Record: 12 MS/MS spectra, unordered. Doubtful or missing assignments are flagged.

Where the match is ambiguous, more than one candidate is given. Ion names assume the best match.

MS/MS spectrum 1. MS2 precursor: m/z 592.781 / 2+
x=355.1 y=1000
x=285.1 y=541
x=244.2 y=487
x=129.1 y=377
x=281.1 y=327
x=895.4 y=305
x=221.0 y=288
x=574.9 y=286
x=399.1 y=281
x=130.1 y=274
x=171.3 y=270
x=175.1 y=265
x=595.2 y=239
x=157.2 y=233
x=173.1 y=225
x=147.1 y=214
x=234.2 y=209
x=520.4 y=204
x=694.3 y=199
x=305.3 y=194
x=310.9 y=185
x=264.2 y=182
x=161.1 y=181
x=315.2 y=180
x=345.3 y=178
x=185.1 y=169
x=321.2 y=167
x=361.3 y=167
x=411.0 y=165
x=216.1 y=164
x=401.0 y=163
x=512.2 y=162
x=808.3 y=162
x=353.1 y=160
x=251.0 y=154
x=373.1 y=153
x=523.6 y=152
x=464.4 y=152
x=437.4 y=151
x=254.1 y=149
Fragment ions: no ion series assigned
First choice: unidentified

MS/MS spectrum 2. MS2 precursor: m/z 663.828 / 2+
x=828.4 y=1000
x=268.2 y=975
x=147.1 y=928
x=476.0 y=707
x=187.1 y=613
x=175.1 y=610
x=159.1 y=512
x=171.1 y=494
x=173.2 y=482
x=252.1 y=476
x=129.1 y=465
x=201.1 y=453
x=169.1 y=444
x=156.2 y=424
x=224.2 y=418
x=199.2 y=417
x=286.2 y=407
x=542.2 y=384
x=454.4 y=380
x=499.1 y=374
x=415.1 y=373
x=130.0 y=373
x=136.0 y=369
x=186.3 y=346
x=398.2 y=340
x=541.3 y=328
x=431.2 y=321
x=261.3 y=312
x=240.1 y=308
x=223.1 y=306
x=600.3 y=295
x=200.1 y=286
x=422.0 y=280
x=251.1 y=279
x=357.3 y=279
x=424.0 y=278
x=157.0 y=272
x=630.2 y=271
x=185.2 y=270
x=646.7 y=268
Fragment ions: no ion series assigned
First choice: unidentified

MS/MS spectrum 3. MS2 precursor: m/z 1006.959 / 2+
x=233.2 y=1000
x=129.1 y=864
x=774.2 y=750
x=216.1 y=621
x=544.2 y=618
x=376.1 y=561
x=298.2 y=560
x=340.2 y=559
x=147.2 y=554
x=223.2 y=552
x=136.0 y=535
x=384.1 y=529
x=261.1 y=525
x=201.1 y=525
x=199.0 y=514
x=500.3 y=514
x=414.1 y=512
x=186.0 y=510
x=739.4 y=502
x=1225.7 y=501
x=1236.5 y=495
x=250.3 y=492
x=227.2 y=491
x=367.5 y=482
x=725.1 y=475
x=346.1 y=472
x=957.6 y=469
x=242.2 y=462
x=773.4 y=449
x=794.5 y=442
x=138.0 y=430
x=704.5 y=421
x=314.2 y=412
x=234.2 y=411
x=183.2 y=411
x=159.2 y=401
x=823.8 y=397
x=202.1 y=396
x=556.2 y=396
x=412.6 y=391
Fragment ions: no ion series assigned
First choice: none found

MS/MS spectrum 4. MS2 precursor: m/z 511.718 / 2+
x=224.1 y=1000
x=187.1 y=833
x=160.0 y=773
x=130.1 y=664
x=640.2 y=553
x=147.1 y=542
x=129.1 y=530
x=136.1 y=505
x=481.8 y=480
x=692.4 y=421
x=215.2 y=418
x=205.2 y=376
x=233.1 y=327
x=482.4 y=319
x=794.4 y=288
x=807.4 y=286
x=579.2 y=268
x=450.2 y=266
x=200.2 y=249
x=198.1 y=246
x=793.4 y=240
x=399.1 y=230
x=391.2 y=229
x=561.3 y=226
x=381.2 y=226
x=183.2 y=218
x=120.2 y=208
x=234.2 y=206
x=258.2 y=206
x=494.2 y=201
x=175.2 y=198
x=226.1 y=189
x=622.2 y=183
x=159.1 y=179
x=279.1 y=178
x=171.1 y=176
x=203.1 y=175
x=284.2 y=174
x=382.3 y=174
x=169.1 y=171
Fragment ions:
120.2 imm F
129.1 y1-H2O
147.1 y1
205.2 a2
215.2 b2-H2O
233.1 b2
381.2 y3
450.2 y4-H3PO4
579.2 y5-H3PO4
692.4 y6-H3PO4
793.4 y7-H3PO4
First choice: MTLES(ph)FSK
Estimated confidence: confident, 98%
Formula: C41H68N9O17PS | Organism: Mus musculus | Order taken from the database: M1-T2, L3-S5, F6-S7

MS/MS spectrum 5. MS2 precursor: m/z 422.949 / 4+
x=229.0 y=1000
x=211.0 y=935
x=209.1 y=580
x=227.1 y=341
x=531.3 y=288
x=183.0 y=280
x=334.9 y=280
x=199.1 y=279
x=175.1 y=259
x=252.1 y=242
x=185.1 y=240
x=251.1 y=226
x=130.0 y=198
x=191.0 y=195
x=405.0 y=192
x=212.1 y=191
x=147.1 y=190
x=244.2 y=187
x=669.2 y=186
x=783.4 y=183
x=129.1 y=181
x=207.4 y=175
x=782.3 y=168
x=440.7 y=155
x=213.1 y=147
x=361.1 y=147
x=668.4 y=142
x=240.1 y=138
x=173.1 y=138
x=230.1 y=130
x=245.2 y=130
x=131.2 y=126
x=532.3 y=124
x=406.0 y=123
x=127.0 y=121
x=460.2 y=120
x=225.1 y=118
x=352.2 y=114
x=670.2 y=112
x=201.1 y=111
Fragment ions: no ion series assigned
First choice: unassigned

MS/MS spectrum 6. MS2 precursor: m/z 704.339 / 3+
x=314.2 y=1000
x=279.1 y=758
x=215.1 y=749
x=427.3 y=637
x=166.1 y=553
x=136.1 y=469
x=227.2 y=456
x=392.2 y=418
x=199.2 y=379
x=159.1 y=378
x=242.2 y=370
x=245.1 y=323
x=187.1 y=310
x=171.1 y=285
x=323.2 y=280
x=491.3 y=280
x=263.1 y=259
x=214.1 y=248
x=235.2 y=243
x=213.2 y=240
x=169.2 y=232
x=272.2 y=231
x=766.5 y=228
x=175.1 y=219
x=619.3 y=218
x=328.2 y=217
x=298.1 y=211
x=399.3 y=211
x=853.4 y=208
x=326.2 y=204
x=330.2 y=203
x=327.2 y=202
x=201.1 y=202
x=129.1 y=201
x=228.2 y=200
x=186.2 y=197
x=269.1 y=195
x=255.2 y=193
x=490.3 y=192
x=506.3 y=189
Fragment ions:
175.1 y1
215.1 b4(2+)
255.2 y2-NH3
272.2 y2
298.1 a3
326.2 b3
766.5 b15-H3PO4(2+)
First choice: SHTCHNGKADPTKT(ph)ALPPR
Estimated confidence: doubtful, 25%
Alternative assignments: S(ph)HTCHNGKADPTKTALPPR (doubtful, 15%); SHTCHNGKADPT(ph)KTALPPR (doubtful, 10%); other (tentative, 50%)
The site of the modification is ambiguous.

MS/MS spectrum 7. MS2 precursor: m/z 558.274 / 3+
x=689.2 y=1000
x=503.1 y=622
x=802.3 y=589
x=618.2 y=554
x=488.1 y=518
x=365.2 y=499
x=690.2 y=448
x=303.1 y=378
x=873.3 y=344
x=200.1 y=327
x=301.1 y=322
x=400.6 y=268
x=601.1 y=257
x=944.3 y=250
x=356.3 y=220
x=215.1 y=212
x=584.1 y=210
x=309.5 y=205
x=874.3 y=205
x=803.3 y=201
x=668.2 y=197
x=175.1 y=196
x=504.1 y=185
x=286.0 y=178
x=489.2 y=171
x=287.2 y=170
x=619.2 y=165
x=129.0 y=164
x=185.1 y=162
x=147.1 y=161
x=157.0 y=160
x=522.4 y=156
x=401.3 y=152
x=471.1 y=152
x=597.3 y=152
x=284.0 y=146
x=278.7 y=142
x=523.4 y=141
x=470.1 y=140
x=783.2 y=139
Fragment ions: no ion series assigned
First choice: no peptide assigned

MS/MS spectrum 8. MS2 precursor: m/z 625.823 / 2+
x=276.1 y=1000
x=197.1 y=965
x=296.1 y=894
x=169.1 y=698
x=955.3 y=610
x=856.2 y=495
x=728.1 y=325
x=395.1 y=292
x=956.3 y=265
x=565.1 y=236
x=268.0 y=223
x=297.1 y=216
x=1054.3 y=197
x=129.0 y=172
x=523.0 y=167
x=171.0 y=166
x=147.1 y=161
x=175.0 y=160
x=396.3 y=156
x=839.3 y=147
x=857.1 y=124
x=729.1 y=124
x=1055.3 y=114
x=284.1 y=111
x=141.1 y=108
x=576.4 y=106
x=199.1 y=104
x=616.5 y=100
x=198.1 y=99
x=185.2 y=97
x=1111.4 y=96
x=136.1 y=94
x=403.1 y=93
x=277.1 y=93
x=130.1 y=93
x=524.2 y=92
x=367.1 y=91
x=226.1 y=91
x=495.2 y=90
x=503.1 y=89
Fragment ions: no ion series assigned
First choice: none found

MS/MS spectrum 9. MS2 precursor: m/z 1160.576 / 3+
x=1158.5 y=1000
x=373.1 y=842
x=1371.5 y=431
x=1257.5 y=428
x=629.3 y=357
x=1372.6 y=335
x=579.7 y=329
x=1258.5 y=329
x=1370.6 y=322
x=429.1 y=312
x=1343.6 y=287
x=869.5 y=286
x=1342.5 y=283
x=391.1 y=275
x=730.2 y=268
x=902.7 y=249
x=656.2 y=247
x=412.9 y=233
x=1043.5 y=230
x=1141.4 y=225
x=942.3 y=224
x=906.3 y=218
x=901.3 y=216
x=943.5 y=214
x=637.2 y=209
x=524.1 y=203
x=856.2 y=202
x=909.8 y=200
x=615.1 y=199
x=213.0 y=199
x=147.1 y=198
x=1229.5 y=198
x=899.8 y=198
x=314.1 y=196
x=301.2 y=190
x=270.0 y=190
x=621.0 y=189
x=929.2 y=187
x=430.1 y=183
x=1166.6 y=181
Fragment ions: no ion series assigned
First choice: unassigned

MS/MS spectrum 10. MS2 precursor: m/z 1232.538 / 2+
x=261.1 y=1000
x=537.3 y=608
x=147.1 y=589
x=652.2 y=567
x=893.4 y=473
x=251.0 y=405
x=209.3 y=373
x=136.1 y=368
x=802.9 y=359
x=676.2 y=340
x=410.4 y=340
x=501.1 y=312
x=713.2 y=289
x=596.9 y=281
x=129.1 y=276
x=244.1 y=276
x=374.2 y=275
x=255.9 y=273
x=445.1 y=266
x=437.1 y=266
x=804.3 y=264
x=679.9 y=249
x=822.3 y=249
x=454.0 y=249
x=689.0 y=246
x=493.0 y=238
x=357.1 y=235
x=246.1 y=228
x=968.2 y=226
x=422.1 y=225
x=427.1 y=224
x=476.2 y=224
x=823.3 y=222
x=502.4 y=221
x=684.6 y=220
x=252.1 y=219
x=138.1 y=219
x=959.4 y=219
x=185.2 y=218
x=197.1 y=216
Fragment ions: no ion series assigned
First choice: unidentified

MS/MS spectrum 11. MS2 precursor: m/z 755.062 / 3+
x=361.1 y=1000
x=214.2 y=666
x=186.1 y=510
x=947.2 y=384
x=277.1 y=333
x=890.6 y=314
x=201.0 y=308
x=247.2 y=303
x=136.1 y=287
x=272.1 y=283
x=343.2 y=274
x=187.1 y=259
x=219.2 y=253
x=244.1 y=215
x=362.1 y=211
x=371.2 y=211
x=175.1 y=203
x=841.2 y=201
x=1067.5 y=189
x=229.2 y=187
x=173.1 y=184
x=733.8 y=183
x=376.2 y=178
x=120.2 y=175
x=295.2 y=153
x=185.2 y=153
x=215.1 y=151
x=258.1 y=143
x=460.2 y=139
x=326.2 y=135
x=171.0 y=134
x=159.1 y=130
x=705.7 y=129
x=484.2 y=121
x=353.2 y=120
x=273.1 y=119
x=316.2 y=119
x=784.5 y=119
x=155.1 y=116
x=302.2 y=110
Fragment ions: no ion series assigned
First choice: unassigned

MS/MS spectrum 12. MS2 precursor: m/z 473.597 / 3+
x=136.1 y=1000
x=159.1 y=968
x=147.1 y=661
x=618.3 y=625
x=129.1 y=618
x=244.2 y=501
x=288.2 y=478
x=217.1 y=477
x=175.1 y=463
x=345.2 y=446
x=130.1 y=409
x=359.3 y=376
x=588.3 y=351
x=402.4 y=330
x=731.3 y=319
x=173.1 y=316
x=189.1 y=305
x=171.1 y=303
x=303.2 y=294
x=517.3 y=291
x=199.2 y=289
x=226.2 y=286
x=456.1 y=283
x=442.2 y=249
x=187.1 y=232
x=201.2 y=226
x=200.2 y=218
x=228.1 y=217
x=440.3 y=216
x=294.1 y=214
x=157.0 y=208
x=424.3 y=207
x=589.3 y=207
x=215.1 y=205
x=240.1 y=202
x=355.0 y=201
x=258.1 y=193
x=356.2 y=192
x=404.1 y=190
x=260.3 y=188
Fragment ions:
129.1 y1-H2O
147.1 y1
171.1 b1
173.1 b3(2+)
240.1 b2-H2O
258.1 b2
260.3 y2
345.2 b3
359.3 y3
404.1 b7(2+)
424.3 b4-H2O
442.2 b4
588.3 b11-H3PO4(2+)
First choice: (ac)-KSSPVS(ph)VPRVLK
Estimated confidence: fairly confident, 85%
Alternative assignments: (ac)-KS(ph)SPVSVPRVLK (doubtful, 10%); (ac)-KSS(ph)PVSVPRVLK (doubtful, 5%)
The site of the modification is ambiguous.
Formula: C60H108N17O20P | Order taken from the database: V5-V7, P8-R9

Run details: The sample derives from Mus musculus. Instrument: Orbitrap Fusion Lumos. Fragment masses are of low resolution, good to about 0.5 m/z.